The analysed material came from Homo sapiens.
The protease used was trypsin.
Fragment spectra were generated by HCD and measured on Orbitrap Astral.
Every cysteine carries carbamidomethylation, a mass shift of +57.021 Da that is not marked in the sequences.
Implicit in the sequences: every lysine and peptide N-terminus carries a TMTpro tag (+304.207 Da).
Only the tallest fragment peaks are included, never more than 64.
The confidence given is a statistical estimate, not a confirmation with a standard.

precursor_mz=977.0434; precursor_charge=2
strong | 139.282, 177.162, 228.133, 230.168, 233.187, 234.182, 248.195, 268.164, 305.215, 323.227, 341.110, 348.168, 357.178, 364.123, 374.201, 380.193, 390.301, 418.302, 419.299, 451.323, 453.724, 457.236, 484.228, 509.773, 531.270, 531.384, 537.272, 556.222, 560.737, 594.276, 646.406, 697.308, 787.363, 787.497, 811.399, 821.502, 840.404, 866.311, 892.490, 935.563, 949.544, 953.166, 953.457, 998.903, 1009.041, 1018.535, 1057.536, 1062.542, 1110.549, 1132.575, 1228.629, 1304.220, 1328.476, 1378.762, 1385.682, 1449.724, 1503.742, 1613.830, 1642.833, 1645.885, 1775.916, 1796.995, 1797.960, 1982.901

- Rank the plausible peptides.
  1) LLDENENLQEK (near certain)

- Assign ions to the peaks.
  305.22 intact tag; 390.30 a1; 418.30 b1; 451.32 y1; 531.38 b2; 646.41 b3; 821.50 y4; 935.56 y5; 1018.54 b6; 1132.58 b7; 1228.63 b8-NH3

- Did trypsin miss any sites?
  No site was missed.